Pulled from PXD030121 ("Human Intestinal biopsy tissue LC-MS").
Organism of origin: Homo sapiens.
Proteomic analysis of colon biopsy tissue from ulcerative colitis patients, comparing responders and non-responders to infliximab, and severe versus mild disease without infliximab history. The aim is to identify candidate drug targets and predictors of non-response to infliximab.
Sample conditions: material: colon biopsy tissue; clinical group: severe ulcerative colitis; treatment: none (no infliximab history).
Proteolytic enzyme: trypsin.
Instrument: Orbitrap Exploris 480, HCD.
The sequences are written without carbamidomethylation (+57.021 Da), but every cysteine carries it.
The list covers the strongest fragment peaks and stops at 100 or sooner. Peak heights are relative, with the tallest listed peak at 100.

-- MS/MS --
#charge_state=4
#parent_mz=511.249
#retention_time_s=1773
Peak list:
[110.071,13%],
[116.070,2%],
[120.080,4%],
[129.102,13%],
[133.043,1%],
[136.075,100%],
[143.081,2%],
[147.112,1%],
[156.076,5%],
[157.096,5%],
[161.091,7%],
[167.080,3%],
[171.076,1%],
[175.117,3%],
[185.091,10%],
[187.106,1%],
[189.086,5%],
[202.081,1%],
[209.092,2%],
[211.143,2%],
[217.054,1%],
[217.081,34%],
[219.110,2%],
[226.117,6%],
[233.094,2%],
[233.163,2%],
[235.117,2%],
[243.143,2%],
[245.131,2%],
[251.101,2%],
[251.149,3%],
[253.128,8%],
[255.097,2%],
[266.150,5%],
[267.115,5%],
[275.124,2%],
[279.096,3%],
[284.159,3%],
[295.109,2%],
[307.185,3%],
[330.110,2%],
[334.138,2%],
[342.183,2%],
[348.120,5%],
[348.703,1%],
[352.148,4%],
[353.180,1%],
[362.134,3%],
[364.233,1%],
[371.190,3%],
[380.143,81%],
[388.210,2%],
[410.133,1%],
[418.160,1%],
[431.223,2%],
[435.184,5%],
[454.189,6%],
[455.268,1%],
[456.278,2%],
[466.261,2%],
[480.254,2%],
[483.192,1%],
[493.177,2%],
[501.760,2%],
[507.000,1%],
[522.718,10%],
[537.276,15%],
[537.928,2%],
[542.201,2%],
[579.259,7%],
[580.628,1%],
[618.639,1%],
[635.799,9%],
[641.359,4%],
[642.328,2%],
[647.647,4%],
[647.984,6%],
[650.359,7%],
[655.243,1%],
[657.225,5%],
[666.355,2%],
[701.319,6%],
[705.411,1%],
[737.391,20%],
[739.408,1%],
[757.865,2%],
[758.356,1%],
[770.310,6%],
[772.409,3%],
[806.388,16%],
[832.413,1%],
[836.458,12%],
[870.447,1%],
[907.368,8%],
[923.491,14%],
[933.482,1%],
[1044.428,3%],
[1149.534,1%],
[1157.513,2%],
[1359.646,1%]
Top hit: TSNKPLMIIHHLDECPH - 0.90
PTMs: only the fixed ones
Formula: C88H140N26O26S2
Cleavages seen: 15 of 16
Source protein: Anterior gradient protein 2 homolog (AGR2, O95994)
Termini: one end was not made by the enzyme
Assignments:
  806.388 y13^2+
  110.071 imm(H)
  522.718 y8^2+
  635.799 y10^2+
  907.368 y7
  253.128 y2
  579.259 y9^2+
  161.091 a2
  701.319 y11^2+
  454.189 y7^2+
  647.984 y16^3+ iso1
  770.310 y6
  657.225 y5
  189.086 b2
  156.076 y1
  647.647 y16^3+
  641.359 b6
  1044.428 y8
  542.201 y4
  537.928 y13^3+
  342.183 int. PLM
  235.117 y2-18
  757.865 y12^2+
  431.223 b4
  1157.513 y9
  388.210 int. IHH
  618.639 y15^3+
  171.076 b2-18
  580.628 y14^3+
  455.268 int. PLMI
  705.411 int. PLMIIH
  133.043 imm(C(cam))
  507.000 p-17^4+
  364.233 int. IIH